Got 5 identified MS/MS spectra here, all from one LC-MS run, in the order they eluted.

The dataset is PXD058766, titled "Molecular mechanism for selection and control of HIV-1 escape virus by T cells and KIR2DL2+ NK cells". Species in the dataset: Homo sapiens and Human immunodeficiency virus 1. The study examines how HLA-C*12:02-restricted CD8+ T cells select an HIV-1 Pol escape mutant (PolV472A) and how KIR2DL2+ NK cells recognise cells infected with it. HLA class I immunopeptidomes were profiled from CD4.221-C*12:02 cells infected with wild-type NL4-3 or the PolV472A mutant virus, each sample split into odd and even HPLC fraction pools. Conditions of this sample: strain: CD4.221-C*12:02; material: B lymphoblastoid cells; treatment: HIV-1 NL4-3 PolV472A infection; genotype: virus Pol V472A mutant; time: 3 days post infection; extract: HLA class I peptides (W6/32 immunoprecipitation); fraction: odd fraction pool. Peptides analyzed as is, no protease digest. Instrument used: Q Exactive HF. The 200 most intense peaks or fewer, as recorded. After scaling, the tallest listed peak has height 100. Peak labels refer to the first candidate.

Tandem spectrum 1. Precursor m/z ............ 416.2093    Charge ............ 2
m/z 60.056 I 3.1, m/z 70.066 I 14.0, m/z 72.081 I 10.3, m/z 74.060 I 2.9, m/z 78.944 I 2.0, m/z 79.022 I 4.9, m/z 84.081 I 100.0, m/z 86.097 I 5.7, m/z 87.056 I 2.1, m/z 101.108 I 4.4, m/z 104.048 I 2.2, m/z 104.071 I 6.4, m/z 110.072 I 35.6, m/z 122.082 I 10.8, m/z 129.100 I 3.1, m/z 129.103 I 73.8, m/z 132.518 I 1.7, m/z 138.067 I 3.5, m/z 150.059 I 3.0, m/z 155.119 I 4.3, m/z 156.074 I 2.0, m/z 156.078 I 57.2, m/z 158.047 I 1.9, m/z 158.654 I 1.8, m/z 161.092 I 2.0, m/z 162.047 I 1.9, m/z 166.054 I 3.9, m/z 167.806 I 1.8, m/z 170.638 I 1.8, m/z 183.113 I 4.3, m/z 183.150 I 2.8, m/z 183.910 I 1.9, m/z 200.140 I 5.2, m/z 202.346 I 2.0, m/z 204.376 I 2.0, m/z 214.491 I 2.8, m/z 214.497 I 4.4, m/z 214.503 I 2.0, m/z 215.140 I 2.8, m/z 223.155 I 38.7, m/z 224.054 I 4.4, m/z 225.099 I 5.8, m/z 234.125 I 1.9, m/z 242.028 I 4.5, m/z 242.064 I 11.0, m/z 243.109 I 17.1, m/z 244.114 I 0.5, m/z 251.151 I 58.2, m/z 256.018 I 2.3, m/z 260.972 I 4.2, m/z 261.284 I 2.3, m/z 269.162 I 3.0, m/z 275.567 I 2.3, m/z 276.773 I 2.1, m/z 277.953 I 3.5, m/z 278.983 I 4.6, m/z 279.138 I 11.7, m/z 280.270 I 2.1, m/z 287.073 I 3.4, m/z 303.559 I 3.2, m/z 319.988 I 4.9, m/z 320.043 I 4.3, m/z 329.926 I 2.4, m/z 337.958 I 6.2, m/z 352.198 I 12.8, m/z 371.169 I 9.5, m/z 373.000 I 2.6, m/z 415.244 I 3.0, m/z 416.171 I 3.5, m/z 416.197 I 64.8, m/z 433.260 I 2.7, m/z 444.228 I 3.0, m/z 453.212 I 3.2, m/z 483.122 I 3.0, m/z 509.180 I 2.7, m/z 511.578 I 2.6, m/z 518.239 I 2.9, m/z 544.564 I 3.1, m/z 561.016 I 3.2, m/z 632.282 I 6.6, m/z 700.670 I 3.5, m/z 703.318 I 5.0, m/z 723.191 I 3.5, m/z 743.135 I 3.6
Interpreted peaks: 156.078: y1, 243.109: y2, 371.169: y4, 518.239: y5, 632.282: y6, 703.318: y7, 200.140: b2, 138.067: y1-H2O, 225.099: y2-H2O, 183.113: b2-NH3, 444.228: b4-NH3, 101.108: a1, 84.081: imm K-NH3, 87.056: imm N, 110.072: imm H, 244.114: y2 13C
Best match: KANFGASH, secure
Chemical formula: C36H54N12O11 | Source protein: Polycomb group protein ASXL1 (ASXL1, Q8IXJ9)

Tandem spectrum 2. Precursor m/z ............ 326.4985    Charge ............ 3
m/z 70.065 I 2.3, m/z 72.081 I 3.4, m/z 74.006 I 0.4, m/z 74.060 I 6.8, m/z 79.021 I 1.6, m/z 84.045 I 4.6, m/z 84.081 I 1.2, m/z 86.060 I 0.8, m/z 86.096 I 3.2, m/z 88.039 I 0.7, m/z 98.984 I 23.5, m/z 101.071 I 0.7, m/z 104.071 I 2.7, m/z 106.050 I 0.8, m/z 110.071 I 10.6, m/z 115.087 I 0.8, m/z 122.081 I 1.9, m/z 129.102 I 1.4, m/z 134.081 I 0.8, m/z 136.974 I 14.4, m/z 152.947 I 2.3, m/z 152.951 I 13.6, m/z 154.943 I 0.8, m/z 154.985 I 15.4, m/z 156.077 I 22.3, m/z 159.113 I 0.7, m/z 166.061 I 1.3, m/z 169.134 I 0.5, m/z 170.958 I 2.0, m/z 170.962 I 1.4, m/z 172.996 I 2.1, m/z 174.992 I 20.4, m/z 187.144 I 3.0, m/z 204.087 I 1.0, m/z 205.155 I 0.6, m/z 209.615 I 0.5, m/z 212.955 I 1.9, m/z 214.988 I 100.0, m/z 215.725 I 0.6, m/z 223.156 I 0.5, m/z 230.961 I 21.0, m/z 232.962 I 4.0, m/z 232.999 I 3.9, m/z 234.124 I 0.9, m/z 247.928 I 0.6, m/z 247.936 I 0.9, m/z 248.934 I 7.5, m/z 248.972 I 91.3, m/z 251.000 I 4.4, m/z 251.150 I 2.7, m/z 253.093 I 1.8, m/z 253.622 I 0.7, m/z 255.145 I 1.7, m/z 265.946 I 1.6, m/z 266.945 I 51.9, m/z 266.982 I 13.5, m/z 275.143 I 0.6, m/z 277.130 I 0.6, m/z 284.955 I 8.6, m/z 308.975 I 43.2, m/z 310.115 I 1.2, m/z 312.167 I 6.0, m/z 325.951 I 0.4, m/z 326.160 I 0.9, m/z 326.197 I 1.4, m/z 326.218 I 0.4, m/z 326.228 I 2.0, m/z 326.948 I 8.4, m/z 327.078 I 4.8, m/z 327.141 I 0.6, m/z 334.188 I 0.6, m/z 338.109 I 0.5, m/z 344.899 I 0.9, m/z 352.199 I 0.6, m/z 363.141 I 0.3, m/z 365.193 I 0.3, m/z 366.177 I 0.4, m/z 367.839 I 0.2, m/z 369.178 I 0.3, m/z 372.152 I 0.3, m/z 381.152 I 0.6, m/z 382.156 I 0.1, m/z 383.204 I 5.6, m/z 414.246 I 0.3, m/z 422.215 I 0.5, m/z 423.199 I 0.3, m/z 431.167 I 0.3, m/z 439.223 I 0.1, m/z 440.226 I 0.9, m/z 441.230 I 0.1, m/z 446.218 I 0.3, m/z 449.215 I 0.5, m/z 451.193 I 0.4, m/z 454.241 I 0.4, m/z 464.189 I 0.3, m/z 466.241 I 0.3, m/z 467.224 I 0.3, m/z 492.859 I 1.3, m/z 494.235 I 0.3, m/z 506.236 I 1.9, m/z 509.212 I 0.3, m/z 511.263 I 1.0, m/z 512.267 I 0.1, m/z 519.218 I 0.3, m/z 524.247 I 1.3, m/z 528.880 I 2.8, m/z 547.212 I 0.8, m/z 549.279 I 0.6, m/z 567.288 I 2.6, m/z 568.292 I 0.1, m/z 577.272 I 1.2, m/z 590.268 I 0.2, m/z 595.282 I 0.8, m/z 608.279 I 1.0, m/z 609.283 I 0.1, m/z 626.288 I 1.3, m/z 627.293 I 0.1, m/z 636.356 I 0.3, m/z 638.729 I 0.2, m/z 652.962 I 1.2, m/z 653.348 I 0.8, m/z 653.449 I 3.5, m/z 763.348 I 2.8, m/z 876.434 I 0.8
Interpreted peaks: 156.077: y1, 255.145: y2, 312.167: y3, 383.204: y4, 454.241: y5, 511.263: y6, 626.288: y7, 763.348: y8, 876.434: y9, 352.199: b3, 467.224: b4, 524.247: b5, 595.282: b6, 365.193: y4-H2O, 608.279: y7-H2O, 334.188: b3-H2O, 449.215: b4-H2O, 506.236: b5-H2O, 253.622: b5-H2O++, 577.272: b6-H2O, 74.060: a1, 187.144: a2, 567.288: a6, 72.081: imm V, 86.096: imm L/I, 88.039: imm D, 110.071: imm H, 512.267: y6 13C, 568.292: a6 13C, 609.283: y7-H2O 13C, 627.293: y7 13C
Best match: TIHDGAAGVH, probable
Chemical formula: C41H64N14O14 | Source protein: Heterogeneous nuclear ribonucleoprotein F (HNRNPF, P52597)

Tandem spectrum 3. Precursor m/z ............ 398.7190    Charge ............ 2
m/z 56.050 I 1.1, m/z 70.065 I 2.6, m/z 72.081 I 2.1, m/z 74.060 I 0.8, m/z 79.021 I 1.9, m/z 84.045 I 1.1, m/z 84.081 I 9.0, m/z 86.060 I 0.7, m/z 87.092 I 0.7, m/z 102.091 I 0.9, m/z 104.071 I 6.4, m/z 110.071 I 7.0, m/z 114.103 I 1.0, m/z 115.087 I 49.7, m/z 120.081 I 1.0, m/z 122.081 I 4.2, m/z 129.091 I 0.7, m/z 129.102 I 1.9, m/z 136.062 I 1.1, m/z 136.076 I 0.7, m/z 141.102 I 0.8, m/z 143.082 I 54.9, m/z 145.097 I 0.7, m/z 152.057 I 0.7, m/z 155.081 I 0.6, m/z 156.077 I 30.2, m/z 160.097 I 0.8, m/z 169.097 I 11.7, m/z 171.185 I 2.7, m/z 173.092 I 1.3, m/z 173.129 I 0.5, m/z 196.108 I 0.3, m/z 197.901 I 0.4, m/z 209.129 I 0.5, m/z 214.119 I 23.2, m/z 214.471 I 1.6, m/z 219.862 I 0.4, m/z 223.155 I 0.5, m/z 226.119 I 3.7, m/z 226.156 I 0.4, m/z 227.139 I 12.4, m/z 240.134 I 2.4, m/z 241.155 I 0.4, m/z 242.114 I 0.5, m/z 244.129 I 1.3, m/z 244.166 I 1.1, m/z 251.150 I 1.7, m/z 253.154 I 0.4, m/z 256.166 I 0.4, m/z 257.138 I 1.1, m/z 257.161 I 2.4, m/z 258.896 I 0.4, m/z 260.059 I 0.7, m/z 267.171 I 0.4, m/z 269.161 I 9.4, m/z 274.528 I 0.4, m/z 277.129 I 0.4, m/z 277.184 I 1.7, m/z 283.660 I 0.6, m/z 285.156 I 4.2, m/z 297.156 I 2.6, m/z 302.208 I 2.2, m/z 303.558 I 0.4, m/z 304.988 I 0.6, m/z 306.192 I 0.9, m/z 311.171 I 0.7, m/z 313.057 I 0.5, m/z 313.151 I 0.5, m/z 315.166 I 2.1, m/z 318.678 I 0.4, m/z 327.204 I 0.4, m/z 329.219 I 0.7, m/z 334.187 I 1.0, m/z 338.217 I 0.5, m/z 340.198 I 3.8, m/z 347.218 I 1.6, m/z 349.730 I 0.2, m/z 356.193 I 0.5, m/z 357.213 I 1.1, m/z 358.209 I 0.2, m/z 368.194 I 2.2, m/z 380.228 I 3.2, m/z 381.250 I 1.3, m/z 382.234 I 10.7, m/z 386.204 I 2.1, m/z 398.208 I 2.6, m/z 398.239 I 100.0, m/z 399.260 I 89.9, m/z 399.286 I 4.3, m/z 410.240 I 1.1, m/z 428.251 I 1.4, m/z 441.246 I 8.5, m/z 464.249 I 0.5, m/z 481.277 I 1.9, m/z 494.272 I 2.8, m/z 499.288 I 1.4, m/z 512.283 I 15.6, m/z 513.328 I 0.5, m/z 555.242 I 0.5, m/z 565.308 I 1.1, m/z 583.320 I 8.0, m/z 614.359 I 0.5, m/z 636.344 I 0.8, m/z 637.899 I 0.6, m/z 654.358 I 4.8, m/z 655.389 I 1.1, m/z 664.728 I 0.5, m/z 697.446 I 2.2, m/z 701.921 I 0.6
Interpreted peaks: 156.077: y1, 269.161: y2, 340.198: y3, 441.246: y4, 512.283: y5, 583.320: y6, 654.358: y7, 143.082: b2, 214.119: b3, 285.156: b4, 356.193: b5, 251.150: y2-H2O, 494.272: y5-H2O, 565.308: y6-H2O, 636.344: y7-H2O, 318.678: y7-H2O++, 196.108: b3-H2O, 115.087: a2, 257.161: a4, 145.097: AT-CO internal, 155.081: AT-H2O internal, 173.092: AT internal, 226.119: AAT-H2O internal, 244.129: AAT internal, 315.166: AAAT internal, 357.213: ATAL internal, 74.060: imm T, 110.071: imm H
Best match: AAAAATALH, secure
Chemical formula: C34H57N11O11 | Source protein: G patch domain-containing protein 8 (GPATCH8, Q9UKJ3)

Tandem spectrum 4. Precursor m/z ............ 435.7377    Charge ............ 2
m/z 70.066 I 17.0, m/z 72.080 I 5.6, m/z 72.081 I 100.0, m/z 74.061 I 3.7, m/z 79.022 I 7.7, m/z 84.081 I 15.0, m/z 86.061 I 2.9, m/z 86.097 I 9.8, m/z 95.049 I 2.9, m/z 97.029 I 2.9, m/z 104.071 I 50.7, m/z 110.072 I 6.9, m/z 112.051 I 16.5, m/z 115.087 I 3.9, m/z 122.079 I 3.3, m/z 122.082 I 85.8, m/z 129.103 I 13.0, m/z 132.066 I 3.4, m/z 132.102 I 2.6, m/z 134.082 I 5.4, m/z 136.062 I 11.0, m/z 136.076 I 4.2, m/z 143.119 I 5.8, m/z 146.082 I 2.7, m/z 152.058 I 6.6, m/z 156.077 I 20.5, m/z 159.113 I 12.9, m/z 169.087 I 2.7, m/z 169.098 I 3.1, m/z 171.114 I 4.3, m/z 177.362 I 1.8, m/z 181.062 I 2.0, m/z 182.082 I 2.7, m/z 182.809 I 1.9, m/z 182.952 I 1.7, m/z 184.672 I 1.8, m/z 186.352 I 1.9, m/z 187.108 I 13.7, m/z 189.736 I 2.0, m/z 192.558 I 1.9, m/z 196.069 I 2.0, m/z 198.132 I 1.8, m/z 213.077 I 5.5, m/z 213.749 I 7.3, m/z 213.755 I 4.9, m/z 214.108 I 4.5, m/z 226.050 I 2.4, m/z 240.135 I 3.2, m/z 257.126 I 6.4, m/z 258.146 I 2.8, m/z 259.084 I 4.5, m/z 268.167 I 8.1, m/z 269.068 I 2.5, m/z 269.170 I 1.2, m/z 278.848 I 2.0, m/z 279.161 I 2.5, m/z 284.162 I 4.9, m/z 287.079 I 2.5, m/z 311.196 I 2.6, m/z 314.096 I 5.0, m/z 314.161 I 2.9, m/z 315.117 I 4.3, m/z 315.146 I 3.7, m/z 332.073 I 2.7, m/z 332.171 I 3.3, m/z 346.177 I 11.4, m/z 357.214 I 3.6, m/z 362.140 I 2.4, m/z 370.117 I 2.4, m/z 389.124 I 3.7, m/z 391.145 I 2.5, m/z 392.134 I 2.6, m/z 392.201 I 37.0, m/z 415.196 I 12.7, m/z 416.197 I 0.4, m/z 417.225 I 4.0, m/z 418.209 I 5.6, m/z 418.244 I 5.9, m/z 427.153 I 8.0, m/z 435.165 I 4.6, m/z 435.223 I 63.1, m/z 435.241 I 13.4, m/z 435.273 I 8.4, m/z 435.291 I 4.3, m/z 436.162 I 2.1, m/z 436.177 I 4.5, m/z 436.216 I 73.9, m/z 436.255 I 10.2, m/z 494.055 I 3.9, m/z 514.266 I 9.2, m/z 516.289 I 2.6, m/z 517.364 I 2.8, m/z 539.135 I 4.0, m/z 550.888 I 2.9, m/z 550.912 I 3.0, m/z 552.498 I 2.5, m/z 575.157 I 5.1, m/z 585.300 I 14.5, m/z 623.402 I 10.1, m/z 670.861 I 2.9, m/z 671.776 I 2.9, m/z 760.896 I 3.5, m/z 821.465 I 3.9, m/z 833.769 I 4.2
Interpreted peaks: 156.077: y1, 257.126: y2, 415.196: y4, 514.266: y5, 585.300: y6, 187.108: b2, 357.214: b4, 169.098: b2-H2O, 268.167: b3-H2O, 159.113: a2, 240.135: SVA-H2O internal, 258.146: SVA internal, 72.081: imm V, 74.061: imm T, 110.072: imm H, 269.170: b3-H2O 13C, 416.197: y4 13C
Best match: VSVAVGTTH, secure
Chemical formula: C37H63N11O13 | Source protein: Small conductance calcium-activated potassium channel protein 3 (KCNN3, Q9UGI6)

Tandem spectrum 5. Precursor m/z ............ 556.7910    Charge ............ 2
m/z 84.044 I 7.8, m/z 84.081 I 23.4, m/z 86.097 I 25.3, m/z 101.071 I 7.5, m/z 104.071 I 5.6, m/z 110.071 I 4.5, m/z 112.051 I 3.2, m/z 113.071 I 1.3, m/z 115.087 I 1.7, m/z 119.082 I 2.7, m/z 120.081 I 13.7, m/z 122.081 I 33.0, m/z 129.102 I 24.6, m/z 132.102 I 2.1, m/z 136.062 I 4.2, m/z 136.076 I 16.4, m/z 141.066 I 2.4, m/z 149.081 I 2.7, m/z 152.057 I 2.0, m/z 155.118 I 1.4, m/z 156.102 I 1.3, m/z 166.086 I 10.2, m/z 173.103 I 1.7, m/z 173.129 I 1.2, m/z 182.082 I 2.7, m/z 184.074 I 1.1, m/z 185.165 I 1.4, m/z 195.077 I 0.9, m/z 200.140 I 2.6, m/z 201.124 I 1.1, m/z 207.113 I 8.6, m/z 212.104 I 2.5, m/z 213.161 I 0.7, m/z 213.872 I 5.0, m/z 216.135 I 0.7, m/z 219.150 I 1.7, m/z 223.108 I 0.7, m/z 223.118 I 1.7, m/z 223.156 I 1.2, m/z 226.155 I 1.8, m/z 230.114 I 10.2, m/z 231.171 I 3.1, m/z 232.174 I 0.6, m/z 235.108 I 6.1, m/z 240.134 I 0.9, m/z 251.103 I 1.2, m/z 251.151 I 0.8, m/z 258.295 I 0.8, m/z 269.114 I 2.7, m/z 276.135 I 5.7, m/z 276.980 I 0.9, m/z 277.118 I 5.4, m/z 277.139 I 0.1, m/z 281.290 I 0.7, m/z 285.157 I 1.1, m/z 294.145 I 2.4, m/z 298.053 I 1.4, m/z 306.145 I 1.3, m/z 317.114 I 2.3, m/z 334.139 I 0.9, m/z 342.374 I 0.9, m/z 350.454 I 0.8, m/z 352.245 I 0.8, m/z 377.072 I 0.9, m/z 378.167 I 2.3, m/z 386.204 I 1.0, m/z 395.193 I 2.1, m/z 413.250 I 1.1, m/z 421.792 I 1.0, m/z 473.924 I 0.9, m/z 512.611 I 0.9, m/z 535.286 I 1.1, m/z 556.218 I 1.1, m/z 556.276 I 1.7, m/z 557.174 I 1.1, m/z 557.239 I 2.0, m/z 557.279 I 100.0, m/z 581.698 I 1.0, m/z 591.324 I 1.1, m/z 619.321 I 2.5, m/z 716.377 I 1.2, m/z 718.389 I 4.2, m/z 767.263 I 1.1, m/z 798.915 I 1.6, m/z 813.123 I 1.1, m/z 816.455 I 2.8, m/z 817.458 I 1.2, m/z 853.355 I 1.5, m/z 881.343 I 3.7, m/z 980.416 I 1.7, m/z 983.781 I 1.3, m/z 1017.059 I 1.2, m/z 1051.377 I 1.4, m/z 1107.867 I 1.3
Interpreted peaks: 166.086: y1, 294.145: y2, 395.193: y3, 235.108: b2, 306.145: b3, 619.321: b6, 718.389: b7, 276.135: y2-H2O, 277.118: y2-NH3, 378.167: y3-NH3, 207.113: a2, 591.324: a6, 285.157: NAV internal, 386.204: NAVT internal, 413.250: KNAV internal, 84.044: imm Q-NH3, 84.081: imm K-NH3, 101.071: imm Q, 120.081: imm F, 136.076: imm Y, 277.139: y2-H2O 13C
Best match: YAAKNAVTQF, secure
Chemical formula: C51H77N13O15